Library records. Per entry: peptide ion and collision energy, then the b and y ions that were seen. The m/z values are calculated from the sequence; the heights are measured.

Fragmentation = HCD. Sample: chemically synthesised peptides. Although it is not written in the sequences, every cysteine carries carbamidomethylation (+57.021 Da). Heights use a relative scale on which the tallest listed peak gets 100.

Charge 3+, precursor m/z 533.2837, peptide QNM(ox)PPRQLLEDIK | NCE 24
    147.11	9% y1+
    243.11	4% b2+
    260.20	42% y2+
    375.22	1% y3+
    390.14	3% b3+
    491.25	1% b8++
    504.27	4% y4+
    507.80	2% y8++
    556.33	13% y9++
    604.85	100% y10++
    617.35	6% y5+
    669.83	10% b11++
    678.37	14% y11++
    730.43	1% y6+
    735.39	10% y12++

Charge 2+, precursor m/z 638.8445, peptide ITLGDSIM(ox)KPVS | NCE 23
    205.12	1% y2+
    215.14	64% b2+
    302.17	36% y3+
    328.22	3% b3+
    385.24	10% b4+
    389.21	2% y7++
    430.27	23% y4+
    446.73	1% y8++
    475.24	2% y9++
    488.26	7% b9++
    500.27	19% b5+
    531.78	100% y10++
    536.79	16% b10++
    577.30	44% y5+
    582.30	31% y11++
    586.32	90% b11++
    587.30	11% b6+
    690.39	15% y6+
    700.39	12% b7+
    777.42	27% y7+
    847.42	17% b8+
    892.44	21% y8+
    949.47	72% y9+
    975.52	25% b9+
    1062.55	68% y10+
    1072.57	1% b10+
    1163.60	13% y11+
    1171.64	2% b11+

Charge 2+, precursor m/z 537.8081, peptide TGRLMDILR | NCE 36
    159.08	12% b2+
    175.12	76% y1+
    288.20	13% y2+
    315.18	9% b3+
    401.29	71% y3+
    450.75	3% b8++
    458.77	4% y7++
    516.31	24% y4+
    647.35	26% y5+
    674.33	100% b6+
    760.44	37% y6+
    787.41	47% b7+
    900.50	30% b8+